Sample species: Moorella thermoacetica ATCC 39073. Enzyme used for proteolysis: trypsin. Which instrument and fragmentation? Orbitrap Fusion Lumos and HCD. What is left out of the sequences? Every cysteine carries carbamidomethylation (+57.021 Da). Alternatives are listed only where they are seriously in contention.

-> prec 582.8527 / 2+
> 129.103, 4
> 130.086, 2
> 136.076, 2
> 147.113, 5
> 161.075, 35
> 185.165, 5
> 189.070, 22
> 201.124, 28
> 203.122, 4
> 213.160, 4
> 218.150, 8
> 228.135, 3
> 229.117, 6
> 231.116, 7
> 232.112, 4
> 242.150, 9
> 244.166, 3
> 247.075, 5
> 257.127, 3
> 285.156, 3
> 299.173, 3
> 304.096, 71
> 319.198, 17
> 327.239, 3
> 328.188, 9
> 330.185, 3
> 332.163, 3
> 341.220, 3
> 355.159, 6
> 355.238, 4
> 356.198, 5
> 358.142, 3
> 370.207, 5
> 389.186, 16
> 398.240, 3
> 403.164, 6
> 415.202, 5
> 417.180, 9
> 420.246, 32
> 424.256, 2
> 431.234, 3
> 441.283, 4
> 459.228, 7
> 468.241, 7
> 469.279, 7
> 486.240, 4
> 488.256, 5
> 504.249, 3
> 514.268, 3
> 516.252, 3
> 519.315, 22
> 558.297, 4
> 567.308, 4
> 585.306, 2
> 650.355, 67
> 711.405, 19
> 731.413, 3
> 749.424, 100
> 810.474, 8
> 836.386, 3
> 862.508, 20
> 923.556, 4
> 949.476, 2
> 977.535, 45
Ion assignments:
m/z 147.113: y(1)
m/z 244.166: y(2)
m/z 711.405: y(6)
m/z 810.474: y(7)
m/z 923.556: y(8)
m/z 242.150: b(3)
m/z 355.238: b(4)
m/z 129.103: y(1)-H2O
m/z 130.086: y(1)-NH3
m/z 327.239: a(4)
Sequences that fit:
  AGIIVPEQLPK, 90%
Modified residues: none; Elemental formula: C54H93N13O15; Error: -0.5 ppm; Backbone bonds with an ion: 5 of 10; Observed mass: 1163.691 Da; Order not fixed by the main ion series: A1-I3, P6-L9
Probable second peptide in the scan: GMDIVMVTTAK/2 at m/z 583.30, with b(2) 189.070, y(2) 218.150, b(3) 304.096, y(3) 319.198, b(4) 417.180, y(4) 420.246, b(5) 516.252, y(5) 519.315, y(6) 650.355, y(7) 749.424, y(8) 862.508, y(9) 977.535